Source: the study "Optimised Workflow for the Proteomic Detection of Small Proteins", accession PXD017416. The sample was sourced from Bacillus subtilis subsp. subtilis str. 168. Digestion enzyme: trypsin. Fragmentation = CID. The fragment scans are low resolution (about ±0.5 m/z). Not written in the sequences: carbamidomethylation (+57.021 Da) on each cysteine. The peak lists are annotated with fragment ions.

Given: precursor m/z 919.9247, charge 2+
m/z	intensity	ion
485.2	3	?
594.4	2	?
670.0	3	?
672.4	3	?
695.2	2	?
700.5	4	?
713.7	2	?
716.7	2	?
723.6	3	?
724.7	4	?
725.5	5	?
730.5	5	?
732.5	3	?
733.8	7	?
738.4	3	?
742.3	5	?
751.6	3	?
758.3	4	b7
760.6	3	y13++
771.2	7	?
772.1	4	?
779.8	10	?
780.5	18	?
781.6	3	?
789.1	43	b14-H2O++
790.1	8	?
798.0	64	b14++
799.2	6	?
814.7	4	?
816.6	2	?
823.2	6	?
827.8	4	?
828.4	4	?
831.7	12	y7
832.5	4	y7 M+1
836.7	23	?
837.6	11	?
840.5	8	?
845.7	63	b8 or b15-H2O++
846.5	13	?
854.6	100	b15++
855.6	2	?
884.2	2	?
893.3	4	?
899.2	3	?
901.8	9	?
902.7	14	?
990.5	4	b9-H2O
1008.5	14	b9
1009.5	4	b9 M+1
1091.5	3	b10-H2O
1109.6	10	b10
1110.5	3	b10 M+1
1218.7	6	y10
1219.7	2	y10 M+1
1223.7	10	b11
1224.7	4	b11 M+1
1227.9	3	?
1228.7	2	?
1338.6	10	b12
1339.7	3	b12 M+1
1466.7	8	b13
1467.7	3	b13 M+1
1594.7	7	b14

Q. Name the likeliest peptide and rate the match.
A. GMMTTVHSYTNDQQIL (confidence 0.99)

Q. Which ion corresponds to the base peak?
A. The ion at m/z 854.6 is b15++, corresponding to the first 15 residues (GMMTTVHSYTNDQQI), charge 2+.

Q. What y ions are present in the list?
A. y7, y10 and y13.

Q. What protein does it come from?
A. Glyceraldehyde-3-phosphate dehydrogenase 1 (gapA, P09124), residues 173 to 188.

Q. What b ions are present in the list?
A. b7, b9, b10, b11, b12, b13, b14 and b15.